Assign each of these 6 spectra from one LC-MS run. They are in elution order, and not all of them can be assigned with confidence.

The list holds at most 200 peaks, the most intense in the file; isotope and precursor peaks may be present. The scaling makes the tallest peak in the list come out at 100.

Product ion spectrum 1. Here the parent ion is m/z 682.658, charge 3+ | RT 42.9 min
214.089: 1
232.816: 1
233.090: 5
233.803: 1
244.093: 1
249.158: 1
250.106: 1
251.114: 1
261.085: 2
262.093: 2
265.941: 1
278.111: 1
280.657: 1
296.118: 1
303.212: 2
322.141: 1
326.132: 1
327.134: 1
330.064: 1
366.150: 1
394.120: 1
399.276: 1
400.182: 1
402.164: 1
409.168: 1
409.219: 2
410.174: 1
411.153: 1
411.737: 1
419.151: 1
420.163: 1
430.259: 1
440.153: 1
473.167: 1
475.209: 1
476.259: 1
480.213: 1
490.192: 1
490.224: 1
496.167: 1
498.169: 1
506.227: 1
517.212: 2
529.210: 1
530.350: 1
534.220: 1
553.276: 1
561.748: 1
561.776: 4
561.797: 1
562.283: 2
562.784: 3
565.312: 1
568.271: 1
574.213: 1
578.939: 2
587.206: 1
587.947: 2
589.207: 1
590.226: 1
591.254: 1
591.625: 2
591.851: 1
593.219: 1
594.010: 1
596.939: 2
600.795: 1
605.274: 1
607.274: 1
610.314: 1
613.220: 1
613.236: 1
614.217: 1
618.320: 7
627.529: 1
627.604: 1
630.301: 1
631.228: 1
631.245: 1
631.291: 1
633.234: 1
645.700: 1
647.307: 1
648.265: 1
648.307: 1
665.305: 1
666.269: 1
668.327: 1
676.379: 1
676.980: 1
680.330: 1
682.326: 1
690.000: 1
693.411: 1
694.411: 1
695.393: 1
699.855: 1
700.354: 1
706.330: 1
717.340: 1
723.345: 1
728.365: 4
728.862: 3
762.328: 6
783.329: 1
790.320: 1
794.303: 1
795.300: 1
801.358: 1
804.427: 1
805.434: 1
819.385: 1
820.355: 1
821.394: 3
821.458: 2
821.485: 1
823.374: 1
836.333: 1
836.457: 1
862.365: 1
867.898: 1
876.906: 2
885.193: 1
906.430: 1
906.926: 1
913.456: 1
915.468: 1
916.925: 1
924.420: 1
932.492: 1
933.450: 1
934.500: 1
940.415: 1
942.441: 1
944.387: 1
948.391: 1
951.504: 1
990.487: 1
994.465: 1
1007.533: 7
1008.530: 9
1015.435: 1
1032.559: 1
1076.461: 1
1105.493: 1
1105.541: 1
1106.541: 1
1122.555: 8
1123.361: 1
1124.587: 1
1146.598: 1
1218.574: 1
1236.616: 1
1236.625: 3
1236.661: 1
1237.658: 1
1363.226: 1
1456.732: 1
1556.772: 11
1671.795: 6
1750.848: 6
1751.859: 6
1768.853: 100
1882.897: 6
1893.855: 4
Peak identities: y2 +RK 303.21, y4 +NI 530.35, y5 +Y 693.41, y6 +Q 821.46, y8 +GE 1007.53, y9 +N(deam) 1122.56, y9 2+ 561.78, y10 2+ +L 618.32, y11 2+ +Y 699.86, y12 2+ +G 728.37, y13 +T 1556.77, y14 +D 1671.80, y15 +P 1768.85, y16 +N 1882.90, b2 +YN 278.11, b4 +PD 490.19, b6 +TG 648.27, b8 +YL 924.42, y3-NH3 399.28, y5-NH3 676.38, y6-NH3 804.43, y7-H2O 932.49, y8-NH3 990.49, y9-NH3 1105.54, y9-NH3 2+ 553.28, y15-H2O 1750.85, y16-NH3 2+ 933.45, b2-NH3 261.09, b4-NH3 473.17, b5-NH3 574.21, b6-NH3 631.23, b7-NH3 794.30, precursor-NH3 3+ 676.98, int TGY 322.14, int PDTGY 534.22, int PDTGYL 647.31, y9 2+ iso1 562.28, y11 2+ iso1 700.35, y12 2+ iso1 728.86, b7-NH3 iso1 795.30, y6-NH3 iso1 805.43, y15-H2O iso1 1751.86
Assignment: YNPDTGYLN(deam)GEQYNIRK (confidence 0.99)
Modified residues: deamidation on N9 | Source protein: TonB-dependent Receptor Plug Domain (SAMN05444388_10978, A0A1M5S0F2) | Neutral mass: 2044.952 Da | Order taken from the database: G10-E11, N14-I15, R16-K17

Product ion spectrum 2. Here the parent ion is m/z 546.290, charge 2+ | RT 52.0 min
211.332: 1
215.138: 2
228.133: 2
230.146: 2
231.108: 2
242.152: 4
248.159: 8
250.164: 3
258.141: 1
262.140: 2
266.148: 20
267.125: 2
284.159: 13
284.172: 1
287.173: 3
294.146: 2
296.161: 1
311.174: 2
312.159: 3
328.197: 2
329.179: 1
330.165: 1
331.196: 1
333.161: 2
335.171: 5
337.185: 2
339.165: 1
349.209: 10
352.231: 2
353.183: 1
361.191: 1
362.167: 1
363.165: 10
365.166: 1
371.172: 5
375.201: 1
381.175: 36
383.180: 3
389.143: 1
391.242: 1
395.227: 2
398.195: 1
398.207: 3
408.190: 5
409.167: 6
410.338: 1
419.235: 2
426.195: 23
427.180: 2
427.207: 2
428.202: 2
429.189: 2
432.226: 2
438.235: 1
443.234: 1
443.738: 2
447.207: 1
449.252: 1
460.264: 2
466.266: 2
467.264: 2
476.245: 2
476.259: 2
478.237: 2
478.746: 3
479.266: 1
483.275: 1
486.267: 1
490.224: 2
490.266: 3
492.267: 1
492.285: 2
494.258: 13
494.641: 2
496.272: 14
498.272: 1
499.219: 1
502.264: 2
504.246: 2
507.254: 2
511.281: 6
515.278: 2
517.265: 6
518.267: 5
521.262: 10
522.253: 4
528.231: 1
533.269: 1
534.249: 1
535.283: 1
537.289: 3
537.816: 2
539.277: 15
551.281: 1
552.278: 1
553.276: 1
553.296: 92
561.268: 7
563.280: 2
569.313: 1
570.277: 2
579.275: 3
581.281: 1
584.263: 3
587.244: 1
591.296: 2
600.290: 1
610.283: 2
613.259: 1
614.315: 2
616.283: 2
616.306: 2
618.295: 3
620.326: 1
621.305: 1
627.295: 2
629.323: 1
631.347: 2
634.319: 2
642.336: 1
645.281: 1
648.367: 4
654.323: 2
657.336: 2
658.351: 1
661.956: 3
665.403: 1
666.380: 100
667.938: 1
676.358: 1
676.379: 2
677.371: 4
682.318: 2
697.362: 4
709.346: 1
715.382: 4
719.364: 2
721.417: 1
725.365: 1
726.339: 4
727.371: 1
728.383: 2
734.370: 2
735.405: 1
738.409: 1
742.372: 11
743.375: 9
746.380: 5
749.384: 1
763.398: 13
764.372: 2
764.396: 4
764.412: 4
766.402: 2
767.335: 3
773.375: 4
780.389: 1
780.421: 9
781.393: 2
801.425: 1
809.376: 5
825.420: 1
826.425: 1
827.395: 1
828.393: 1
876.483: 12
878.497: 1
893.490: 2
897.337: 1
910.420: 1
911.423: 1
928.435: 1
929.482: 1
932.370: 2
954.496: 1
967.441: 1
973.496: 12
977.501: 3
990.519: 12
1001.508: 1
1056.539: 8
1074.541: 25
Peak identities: y2 +TK 248.16, y3 +T 349.21, y4 +F 496.27, y5 +G 553.30, y6 +L 666.38, y7 +N 780.42, y9 +N(-nh3)I 990.52, b3 +TN(-nh3)I 312.16, b4 +N 426.20, b5 +L 539.28, y2-H2O 230.15, y3-H2O 331.20, y5-H2O 535.28, y6-H2O 648.37, y7-NH3 763.40, y8-NH3 876.48, y9-NH3 973.50, b3-H2O 294.15, b4-H2O 408.19, b4-NH3 409.17, b5-H2O 521.26, b5-NH3 522.25, b6-NH3 579.28, b7-H2O 725.37, b7-NH3 726.34, b8-NH3 827.40, b9-NH3 928.44, a3 284.16, a5 511.28, precursor-H2O 2+ 537.29, int IN 228.13, int N(-nh3)INL 438.24, y7-NH3 iso1 764.40
Assignment: TN(-nh3)INLGFTTK (confidence 0.50); else TNIN(-nh3)LGFTTK (confidence 0.25); else something unlisted (confidence 0.25)
The fragments leave the site open.
Neutral mass: 1090.565 Da

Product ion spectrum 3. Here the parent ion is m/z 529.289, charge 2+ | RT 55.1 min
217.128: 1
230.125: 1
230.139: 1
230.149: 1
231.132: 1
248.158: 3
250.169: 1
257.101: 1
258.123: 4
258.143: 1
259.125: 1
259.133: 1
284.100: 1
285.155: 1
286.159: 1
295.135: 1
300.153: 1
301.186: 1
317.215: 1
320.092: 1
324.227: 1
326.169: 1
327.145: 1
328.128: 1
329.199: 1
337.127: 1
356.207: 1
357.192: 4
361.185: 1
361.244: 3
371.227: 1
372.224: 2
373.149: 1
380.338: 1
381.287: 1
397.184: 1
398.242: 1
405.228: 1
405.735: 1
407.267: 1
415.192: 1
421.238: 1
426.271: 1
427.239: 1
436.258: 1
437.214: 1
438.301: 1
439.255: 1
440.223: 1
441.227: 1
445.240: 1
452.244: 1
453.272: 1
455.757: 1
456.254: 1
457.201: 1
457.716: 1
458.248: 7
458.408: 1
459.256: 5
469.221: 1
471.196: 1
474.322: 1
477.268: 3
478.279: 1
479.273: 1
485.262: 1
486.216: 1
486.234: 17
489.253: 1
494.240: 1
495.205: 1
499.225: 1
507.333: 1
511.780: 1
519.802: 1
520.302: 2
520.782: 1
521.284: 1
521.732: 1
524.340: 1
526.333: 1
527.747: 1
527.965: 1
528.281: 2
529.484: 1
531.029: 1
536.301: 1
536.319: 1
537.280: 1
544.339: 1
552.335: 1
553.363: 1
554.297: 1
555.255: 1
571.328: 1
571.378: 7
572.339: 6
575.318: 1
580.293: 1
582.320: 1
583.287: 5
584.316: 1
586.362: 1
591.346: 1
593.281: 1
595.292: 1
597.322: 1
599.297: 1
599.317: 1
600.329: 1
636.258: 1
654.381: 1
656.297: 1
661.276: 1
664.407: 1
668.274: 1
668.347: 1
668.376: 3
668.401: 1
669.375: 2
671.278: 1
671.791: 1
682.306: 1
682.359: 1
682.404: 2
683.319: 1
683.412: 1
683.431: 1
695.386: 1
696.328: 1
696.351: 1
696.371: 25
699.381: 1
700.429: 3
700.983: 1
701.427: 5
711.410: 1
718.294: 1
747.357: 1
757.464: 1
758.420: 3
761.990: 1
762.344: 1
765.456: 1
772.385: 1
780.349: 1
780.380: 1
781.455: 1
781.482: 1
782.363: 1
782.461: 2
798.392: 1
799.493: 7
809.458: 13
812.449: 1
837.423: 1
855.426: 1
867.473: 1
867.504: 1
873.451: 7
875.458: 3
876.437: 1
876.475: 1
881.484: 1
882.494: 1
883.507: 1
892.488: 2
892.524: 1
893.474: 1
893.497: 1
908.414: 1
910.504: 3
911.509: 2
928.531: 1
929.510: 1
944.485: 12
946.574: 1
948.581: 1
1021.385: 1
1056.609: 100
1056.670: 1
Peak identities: y3 +T(-h2o)AK 301.19, y4 +A 372.22, y6 +LS 572.34, y7 +W 758.42, y8 +D 873.45, y9 +A 944.49, b3 +IAD 300.15, b4 +W 486.23, b5 +L 599.32, b6-H2O 668.35, a5 571.33
Assignment: IADWLSAT(-h2o)AK (confidence 0.70); else IADWLS(-h2o)ATAK (confidence 0.10); else something unlisted (confidence 0.20)
The fragments leave the site open.
Neutral mass: 1056.563 Da

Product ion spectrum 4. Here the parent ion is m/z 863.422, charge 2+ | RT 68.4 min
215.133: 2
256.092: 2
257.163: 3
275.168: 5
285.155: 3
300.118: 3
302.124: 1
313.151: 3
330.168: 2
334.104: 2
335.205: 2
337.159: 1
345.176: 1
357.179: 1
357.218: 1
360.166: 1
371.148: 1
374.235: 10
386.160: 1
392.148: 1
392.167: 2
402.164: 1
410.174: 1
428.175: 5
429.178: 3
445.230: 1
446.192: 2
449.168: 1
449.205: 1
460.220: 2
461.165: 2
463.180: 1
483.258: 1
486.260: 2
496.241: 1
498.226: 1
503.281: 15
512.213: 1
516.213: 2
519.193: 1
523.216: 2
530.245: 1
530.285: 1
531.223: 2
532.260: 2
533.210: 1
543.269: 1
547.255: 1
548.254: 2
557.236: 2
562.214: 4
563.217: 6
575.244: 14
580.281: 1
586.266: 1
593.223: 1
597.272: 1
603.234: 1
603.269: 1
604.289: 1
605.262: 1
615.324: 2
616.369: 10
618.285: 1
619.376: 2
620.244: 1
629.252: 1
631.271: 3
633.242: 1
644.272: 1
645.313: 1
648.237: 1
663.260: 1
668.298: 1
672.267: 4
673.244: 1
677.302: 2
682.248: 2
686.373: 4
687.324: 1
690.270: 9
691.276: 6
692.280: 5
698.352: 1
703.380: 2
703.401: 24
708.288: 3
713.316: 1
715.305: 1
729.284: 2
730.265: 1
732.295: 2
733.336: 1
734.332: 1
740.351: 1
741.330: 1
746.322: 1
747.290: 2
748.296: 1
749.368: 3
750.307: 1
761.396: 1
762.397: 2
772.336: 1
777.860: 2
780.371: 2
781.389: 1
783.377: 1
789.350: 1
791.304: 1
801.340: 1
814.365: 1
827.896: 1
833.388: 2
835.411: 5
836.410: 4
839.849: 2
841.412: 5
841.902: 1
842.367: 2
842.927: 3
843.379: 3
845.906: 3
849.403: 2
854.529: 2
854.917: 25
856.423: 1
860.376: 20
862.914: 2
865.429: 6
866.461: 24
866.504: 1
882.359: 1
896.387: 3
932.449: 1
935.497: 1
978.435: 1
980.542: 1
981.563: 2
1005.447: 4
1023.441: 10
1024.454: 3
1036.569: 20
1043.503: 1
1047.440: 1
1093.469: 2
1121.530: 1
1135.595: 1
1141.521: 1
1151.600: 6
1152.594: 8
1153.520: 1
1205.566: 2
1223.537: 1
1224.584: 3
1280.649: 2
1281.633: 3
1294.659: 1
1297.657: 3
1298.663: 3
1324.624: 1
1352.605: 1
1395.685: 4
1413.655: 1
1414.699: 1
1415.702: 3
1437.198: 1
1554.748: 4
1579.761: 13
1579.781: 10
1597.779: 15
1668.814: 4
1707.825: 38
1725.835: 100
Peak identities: y2 +QK 275.17, y3 +V 374.24, y4 +E 503.28, y5 +I 616.37, y6 +S 703.40, y7 +Y 866.46, y9 +GL 1036.57, y10 +D 1151.60, y12 +D(-h2o)F 1395.69, y12 2+ 698.35, y14 +TT 1597.78, y15 +A 1668.81, b5 428.18, b6 +F 575.24, b7 +D 690.27, b8 +G 747.29, b9 +L 860.38, b10 +Y 1023.44, b12 +SI 1223.54, b13 +E 1352.61, y2-H2O 257.16, y3-NH3 357.22, y4-NH3 486.26, y6-NH3 686.37, y11-H2O 1280.65, y11-NH3 1281.63, y13-NH3 2+ 740.35, y14-H2O 1579.76, b4-H2O 313.15, b5-H2O 410.17, b6-H2O 557.24, b7-H2O 672.27, b8-H2O 729.28, b9-H2O 842.37, b10-H2O 1005.45, b12-H2O 1205.57, a6 547.26, precursor-NH3 2+ 854.92, precursor 1725.84, int TTD(-h2o) 300.12, int SIE 330.17, int EVQ 357.18, int DGLY 449.21, int TD(-h2o)FD 461.17, b5 iso1 429.18, b7 iso1 691.28, b7 iso2 692.28, b8 iso1 748.30, y10 iso1 1152.59
Assignment: GATTD(-h2o)FDGLYSIEVQK (confidence 0.40); else GAT(-h2o)TDFDGLYSIEVQK (confidence 0.20); else GATT(-h2o)DFDGLYSIEVQK (confidence 0.20); else something unlisted (confidence 0.20)
The fragments leave the site open.
Neutral mass: 1724.829 Da

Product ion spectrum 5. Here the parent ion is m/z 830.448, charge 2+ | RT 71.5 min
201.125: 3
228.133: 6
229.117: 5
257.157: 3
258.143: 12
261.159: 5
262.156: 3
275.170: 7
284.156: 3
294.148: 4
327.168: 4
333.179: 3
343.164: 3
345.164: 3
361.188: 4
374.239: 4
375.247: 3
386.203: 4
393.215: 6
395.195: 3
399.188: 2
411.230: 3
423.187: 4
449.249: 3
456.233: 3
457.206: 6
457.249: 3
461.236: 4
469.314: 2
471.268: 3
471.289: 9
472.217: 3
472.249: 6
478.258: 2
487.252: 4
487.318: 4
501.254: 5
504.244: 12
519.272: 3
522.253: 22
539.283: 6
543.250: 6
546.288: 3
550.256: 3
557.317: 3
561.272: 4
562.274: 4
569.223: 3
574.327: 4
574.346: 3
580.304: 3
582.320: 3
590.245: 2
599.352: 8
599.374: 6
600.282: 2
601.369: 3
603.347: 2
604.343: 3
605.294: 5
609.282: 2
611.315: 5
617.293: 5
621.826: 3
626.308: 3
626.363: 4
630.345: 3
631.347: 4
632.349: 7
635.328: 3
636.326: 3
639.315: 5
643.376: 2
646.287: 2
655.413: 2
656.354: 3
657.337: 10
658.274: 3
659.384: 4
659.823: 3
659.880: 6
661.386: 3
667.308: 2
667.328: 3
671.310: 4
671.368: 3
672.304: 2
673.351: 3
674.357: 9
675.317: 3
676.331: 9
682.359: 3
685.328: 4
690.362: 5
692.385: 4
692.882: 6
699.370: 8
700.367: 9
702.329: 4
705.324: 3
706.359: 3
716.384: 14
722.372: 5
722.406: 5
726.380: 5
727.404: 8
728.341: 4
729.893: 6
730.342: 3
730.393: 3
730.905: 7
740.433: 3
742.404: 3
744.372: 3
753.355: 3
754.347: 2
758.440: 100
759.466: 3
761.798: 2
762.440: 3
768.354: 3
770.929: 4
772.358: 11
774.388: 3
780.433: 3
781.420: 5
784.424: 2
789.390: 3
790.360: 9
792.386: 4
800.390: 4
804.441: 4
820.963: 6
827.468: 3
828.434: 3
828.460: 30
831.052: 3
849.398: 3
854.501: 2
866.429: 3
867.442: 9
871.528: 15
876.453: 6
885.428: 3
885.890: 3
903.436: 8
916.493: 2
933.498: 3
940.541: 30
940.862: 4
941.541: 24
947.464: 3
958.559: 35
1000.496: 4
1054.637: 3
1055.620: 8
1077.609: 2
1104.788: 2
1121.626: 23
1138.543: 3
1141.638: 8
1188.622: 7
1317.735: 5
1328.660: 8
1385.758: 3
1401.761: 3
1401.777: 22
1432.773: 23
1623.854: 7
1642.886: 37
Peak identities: y2 +QK 275.17, y3 +V 374.24, y4 +L 487.32, y5 +S 574.35, y6 +S 661.39, y7 +P 758.44, y8 +L 871.53, y9 +S 958.56, y10 +Y 1121.63, y12 +IT(-h2o) 1317.74, y12 2+ 659.38, y13 2+ +N 716.38, b2 +EV 229.12, b3 +N 343.16, b5 +IT(-h2o) 539.28, b7 +YS 789.39, y2-NH3 258.14, y4-H2O 469.31, y5-NH3 557.32, y6-H2O 643.38, y7-H2O 740.43, y8-NH3 854.50, y9-H2O 940.54, y9-NH3 2+ 471.27, b5-NH3 522.25, b6-NH3 685.33, b7-NH3 772.36, b8-NH3 885.43, a2 201.13, int YSLP 461.24, y12 2+ iso1 659.88, y9-H2O iso1 941.54
Assignment: EVNIT(-h2o)YSLPSSLVQK (confidence 0.85); else something unlisted (confidence 0.15)
Modified residues: dehydration on T5 | Source protein: SusC-like TonB-dependent receptor (Fjoh_0403, A5FMY7) | Neutral mass: 1658.881 Da | Order taken from the database: E1-V2, I4-T5, Q14-K15

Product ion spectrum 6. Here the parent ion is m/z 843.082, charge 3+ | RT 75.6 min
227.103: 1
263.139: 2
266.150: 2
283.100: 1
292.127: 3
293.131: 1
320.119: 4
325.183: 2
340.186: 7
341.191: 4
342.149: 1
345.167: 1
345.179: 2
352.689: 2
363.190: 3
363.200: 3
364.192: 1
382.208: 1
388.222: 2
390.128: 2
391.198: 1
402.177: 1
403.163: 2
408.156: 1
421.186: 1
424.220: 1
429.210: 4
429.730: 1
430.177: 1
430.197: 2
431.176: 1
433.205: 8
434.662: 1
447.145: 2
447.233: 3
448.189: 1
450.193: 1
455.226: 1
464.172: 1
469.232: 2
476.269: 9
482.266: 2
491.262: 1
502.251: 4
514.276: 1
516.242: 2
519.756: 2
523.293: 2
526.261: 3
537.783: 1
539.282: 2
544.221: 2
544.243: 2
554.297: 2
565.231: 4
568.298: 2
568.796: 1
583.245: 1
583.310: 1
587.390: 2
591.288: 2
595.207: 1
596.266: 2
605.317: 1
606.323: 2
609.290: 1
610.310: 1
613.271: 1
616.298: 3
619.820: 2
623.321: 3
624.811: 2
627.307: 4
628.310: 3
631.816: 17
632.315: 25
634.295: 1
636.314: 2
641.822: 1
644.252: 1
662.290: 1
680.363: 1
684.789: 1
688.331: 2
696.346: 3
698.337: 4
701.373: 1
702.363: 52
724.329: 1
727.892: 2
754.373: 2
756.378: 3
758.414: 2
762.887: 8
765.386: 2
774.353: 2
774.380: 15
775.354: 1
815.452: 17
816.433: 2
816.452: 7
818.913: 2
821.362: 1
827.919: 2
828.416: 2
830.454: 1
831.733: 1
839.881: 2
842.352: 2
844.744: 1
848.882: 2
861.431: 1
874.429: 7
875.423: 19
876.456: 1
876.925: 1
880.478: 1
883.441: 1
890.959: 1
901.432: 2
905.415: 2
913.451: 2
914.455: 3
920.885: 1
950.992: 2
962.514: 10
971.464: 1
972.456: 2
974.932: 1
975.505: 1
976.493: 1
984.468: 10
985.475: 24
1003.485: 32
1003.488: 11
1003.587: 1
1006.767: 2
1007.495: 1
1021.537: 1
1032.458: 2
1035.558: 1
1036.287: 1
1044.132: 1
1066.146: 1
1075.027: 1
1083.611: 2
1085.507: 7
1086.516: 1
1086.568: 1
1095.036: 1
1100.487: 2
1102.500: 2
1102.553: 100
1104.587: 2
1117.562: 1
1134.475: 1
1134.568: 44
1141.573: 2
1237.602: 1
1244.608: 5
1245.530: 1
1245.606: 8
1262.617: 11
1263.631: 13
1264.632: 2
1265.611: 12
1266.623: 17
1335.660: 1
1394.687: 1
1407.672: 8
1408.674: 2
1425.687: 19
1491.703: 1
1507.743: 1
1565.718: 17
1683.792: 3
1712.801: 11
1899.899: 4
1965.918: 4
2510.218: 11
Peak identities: y3 +ESK 363.19, y4 +I 476.27, y5 +E 605.32, y6 +P 702.36, y7 +L 815.45, y8 +F 962.51, y10 +N(deam)G 1134.57, y11 +Q 1262.62, y11 2+ 631.82, y12 +Y 1425.69, y13 2+ +V 762.89, b3 +LPN 325.18, b4 +G 382.21, b5 +S 469.23, b6 +G 526.26, b7 +T 627.31, b8 +F 774.38, b9 +T 875.42, b10 +Q 1003.49, b11 +V 1102.55, b12 +Y 1265.61, b15 +QN(deam)G 1565.72, b16 +F 1712.80, y3-H2O 345.18, y11-H2O 1244.61, y11-NH3 1245.61, y12-H2O 1407.67, y13-NH3 1507.74, y13-NH3 2+ 754.37, b7-H2O 609.29, b8-H2O 756.38, b10-H2O 985.48, b11-NH3 1085.51, int PE 227.10, int VY 263.14, int YQ 292.13, int LPE 340.19, int QVY 391.20, int N(deam)GFL 433.21, int YQ iso1 293.13, int LPE iso1 341.19, y3 iso1 364.19, b7 iso1 628.31, y11 2+ iso1 632.32, y7 iso1 816.45, b11-NH3 iso1 1086.52, y11 iso1 1263.63, y11 iso2 1264.63, b12 iso1 1266.62, y12-H2O iso1 1408.67
Assignment: LPNGSGTFTQVYQN(deam)GFLPEIESK (confidence 0.98)
Modified residues: deamidation on N14 | Source protein: Iron complex outermembrane recepter protein (SAMN05444388_101451, A0A1M5GK54) | Neutral mass: 2526.224 Da | Order taken from the database: L1-N3, N14-G15, E21-K23

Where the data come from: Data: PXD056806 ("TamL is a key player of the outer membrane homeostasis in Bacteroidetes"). Organism: Flavobacterium johnsoniae. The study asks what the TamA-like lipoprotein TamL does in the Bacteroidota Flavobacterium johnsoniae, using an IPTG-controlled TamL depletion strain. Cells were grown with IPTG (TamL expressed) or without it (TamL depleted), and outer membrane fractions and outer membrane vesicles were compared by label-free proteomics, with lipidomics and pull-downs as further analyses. Sample details: medium: CYE medium. The enzyme used for digestion was trypsin. The peptides were measured on timsTOF Pro.